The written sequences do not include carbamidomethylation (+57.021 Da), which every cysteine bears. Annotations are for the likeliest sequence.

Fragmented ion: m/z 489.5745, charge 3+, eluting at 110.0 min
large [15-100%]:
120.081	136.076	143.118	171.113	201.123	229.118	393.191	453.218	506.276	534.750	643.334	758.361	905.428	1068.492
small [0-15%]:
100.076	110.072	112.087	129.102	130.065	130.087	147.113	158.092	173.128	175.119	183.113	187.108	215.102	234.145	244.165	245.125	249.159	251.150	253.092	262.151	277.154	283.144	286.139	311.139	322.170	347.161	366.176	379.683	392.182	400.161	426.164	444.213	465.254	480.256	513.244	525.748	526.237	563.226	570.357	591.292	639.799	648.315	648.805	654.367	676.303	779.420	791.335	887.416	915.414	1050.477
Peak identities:
- immonium H, 110.072
- immonium R-NH3, 112.087
- immonium F, 120.081
- immonium Y, 136.076
- a2, 143.118
- y1-NH3, 158.092
- b2, 171.113
- y1, 175.119
- int. VD-CO, 187.108
- int. DL-CO, 201.123
- int. VD, 215.102
- int. DL, 229.118
- y2-NH3, 245.125
- int. LY-CO, 249.159
- int. HL, 251.150
- int. DH, 253.092
- y2, 262.151
- int. LY, 277.154
- int. YF-CO, 283.144
- b3, 286.139
- int. YF, 311.139
- y5++, 322.170
- int. DHL, 366.176
- y6++, 379.683
- int. DLY, 392.182
- y3, 393.191
- int. FDH, 400.161
- int. YFD, 426.164
- y7-H2O++, 444.213
- y7++, 453.218
- y4, 506.276
- int. FDHL, 513.244
- y8-H2O++, 525.748
- y8-NH3++, 526.237
- y8++, 534.750
- int. YFDH, 563.226
- y9++, 591.292
- y10-H2O++, 639.799
- y5, 643.334
- y10++, 648.805
- y6, 758.361
- y7-H2O, 887.416
- y7, 905.428
- y8-H2O, 1050.477
- y8, 1068.492
Proposed peptides:
  AVDLYFDHLMSR (very high)
Theoretical neutral mass: 1465.7024 Da | Precursor mass error: -0.5 ppm | Share of listed intensity explained: 93% | Organism: Mus musculus | Stretches of unproven order: A1-V2

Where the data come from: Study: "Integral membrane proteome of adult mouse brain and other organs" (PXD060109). Species sampled: Mus musculus. Experimental condition: genotype: wild type; material: kidney; extract: integral membrane fraction (carbonate-extracted); time: adult. Proteins were proteolysed with trypsin.